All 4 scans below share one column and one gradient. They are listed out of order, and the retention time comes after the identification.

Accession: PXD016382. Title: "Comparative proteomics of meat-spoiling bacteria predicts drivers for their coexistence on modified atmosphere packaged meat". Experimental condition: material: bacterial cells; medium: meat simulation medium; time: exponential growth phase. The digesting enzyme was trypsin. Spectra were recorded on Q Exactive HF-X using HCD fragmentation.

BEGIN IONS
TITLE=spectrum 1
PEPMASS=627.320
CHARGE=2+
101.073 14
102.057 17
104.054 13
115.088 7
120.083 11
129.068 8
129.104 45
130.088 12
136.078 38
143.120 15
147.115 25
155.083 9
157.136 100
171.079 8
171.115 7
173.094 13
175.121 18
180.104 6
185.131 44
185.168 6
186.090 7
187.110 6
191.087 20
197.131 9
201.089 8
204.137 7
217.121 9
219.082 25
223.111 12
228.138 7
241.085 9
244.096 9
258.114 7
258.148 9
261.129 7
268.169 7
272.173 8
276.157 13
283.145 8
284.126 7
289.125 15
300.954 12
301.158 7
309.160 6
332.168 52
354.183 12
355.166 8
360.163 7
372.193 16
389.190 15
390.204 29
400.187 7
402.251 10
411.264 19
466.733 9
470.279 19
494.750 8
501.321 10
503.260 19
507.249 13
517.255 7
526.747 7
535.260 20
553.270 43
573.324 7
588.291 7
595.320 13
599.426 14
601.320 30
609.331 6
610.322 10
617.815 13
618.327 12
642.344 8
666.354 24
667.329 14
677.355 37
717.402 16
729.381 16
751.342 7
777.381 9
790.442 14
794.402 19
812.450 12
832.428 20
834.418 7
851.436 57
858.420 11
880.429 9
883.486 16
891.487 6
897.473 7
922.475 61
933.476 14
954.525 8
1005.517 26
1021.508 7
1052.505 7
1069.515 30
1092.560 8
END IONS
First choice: AIM[+15.9949]AGQIYNEK
Match probability: 99%
Identified fragments: {"101.073": "imm(Q)", "102.057": "imm(E)", "104.054": "imm(M)", "129.068": "internal AG", "129.104": "y1-H2O", "130.088": "y1-NH3", "136.078": "imm(Y)", "147.115": "y1", "157.136": "a2", "185.131": "b2", "186.090": "internal GQ", "191.087": "internal M[+15.9949]A-CO", "219.082": "internal M[+15.9949]A", "244.096": "internal NE", "258.148": "y2-H2O", "261.129": "internal IM[+15.9949]", "268.169": "b3-CH4SO", "276.157": "y2", "332.168": "b3", "372.193": "y3-H2O", "389.190": "internal IM[+15.9949]AG", "390.204": "y3", "503.260": "y9-CH4SO²⁺", "526.747": "y9-NH3²⁺", "535.260": "y9²⁺", "553.270": "y4", "588.291": "b6", "595.320": "prec-CH4SO²⁺", "666.354": "y5", "777.381": "y6-NH3", "834.418": "y7-NH3", "851.436": "y7", "922.475": "y8", "1005.517": "y9-CH4SO", "1069.515": "y9"}
Apparently also in the isolation window: RLEAMQESTDSEVQVR (3+, m/z 626.65): y1 175.121, y3 402.251, b4 470.279, y4 501.321, b5 601.320, y6 717.402, b6 729.381, y7 832.428, b7 858.420, y8 933.476
Elution time: 35.4 minutes

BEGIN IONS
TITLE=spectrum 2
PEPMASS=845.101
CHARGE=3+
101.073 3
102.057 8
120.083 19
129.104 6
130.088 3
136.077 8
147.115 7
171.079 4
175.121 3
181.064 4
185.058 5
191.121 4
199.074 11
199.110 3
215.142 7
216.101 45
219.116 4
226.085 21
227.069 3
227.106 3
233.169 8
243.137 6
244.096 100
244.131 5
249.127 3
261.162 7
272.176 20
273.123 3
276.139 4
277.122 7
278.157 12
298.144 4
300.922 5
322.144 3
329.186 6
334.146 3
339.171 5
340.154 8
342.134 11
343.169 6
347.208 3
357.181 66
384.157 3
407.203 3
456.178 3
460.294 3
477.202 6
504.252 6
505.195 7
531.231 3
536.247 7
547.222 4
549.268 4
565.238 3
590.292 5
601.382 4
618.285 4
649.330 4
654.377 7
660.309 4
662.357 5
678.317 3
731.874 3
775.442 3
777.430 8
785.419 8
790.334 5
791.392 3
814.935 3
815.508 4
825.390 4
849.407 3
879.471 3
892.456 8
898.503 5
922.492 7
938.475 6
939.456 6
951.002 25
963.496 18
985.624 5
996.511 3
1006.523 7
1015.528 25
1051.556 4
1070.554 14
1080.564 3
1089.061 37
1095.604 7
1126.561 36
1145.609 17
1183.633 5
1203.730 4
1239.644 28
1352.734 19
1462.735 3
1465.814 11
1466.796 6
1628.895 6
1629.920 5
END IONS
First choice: NELFEGSQYLLIYADKIEEMK
Match probability: 99%
Identified fragments: {"101.073": "imm(Q)", "102.057": "imm(E)", "120.083": "imm(F)", "129.104": "y1-H2O", "130.088": "y1-NH3", "136.077": "imm(Y)", "147.115": "y1", "215.142": "internal EL-CO", "216.101": "a2", "226.085": "b2-H2O", "227.069": "b2-NH3", "233.169": "internal LF-CO", "243.137": "internal EL", "244.096": "b2", "244.131": "internal DK", "249.127": "internal FE-CO", "261.162": "internal LF", "273.123": "internal GSQ", "277.122": "internal FE", "278.157": "y2", "329.186": "a3", "334.146": "internal FEG", "339.171": "b3-H2O", "340.154": "b3-NH3", "357.181": "b3", "407.203": "y3", "504.252": "b4", "536.247": "y4", "649.330": "y5", "777.430": "y6", "892.456": "y7", "922.492": "y15²⁺", "951.002": "y16²⁺", "963.496": "y8", "1006.523": "y17-H2O²⁺", "1015.528": "y17²⁺", "1089.061": "y18²⁺", "1126.561": "y9", "1145.609": "y19²⁺", "1239.644": "y10", "1352.734": "y11", "1465.814": "y12", "1628.895": "y13"}
Elution time: 64.1 minutes

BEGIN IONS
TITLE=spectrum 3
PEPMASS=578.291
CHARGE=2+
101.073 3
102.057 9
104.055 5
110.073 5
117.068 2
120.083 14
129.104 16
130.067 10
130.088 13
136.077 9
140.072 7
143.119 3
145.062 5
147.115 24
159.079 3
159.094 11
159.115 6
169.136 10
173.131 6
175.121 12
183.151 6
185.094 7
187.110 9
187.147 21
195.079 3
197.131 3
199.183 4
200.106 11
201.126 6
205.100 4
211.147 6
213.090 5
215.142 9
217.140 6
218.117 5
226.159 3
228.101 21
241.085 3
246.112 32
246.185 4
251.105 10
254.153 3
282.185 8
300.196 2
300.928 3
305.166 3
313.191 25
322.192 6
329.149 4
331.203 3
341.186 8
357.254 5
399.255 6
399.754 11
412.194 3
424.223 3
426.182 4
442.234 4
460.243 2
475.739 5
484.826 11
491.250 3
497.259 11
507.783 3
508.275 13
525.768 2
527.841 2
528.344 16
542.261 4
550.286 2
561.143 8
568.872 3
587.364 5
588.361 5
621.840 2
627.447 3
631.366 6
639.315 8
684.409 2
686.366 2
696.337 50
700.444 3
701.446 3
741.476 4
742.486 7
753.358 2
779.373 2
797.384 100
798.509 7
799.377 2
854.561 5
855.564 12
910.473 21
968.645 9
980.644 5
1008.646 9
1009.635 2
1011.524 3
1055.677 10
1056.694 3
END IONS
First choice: SGTITGMWFR
Match probability: 99%
Identified fragments: {"104.055": "imm(M)", "117.068": "a2", "120.083": "imm(F)", "145.062": "b2", "159.079": "internal GT", "159.094": "imm(W)", "175.121": "y1", "187.147": "internal TI-CO", "197.131": "internal TI-H2O", "215.142": "internal TI", "218.117": "a3", "228.101": "b3-H2O", "246.112": "b3", "305.166": "y2-NH3", "322.192": "y2", "341.186": "b4-H2O", "442.234": "b5-H2O", "460.243": "b5", "491.250": "y3-NH3", "497.259": "y8-H2O²⁺", "508.275": "y3", "525.768": "y9-H2O²⁺", "639.315": "y4", "696.337": "y5", "779.373": "y6-H2O", "797.384": "y6", "910.473": "y7", "1011.524": "y8"}
Elution time: 53.8 minutes

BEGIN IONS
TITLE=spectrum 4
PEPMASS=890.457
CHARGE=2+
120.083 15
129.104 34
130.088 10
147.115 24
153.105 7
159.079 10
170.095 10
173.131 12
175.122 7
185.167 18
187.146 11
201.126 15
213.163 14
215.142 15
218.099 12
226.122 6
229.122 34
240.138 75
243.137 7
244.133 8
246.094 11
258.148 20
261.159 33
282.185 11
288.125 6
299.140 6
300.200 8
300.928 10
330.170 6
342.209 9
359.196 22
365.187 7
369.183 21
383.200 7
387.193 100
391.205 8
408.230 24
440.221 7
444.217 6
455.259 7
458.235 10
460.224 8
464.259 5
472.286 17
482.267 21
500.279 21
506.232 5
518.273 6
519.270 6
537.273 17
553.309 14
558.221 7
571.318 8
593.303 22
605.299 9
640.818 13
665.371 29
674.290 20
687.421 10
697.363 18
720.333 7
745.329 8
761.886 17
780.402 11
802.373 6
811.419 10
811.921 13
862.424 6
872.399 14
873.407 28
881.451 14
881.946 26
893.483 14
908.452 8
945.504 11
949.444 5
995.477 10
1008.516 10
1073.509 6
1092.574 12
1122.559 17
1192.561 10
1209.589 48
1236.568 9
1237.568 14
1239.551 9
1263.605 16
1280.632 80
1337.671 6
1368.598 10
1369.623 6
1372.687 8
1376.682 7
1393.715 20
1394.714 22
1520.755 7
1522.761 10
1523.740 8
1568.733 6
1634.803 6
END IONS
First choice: GTVEIASNDLDKEFNK
Match probability: 99%
Identified fragments: {"120.083": "imm(F)", "129.104": "y1-H2O", "130.088": "y1-NH3", "147.115": "y1", "159.079": "b2", "173.131": "internal TV-CO", "201.126": "internal TV", "215.142": "internal EI-CO", "229.122": "internal VE", "240.138": "b3-H2O", "243.137": "internal EI", "244.133": "y2-NH3", "258.148": "b3", "261.159": "y2", "330.170": "internal TVE", "342.209": "internal VEI", "359.196": "a4", "369.183": "b4-H2O", "387.193": "b4", "391.205": "y3-NH3", "408.230": "y3", "472.286": "a5", "482.267": "b5-H2O", "500.279": "b5", "537.273": "y4", "553.309": "b6-H2O", "571.318": "b6", "605.299": "y10²⁺", "640.818": "y11²⁺", "665.371": "y5", "697.363": "y12²⁺", "761.886": "y13²⁺", "780.402": "y6", "811.419": "y14²⁺", "811.921": "y14²⁺ 13C", "881.451": "prec-H2O²⁺", "881.946": "prec-NH3²⁺", "893.483": "y7", "1008.516": "y8", "1122.559": "y9", "1192.561": "y10-NH3", "1209.589": "y10", "1263.605": "y11-NH3", "1280.632": "y11", "1372.687": "b13", "1376.682": "y12-NH3", "1393.715": "y12", "1394.714": "y12 13C", "1522.761": "y13"}
Elution time: 44.6 minutes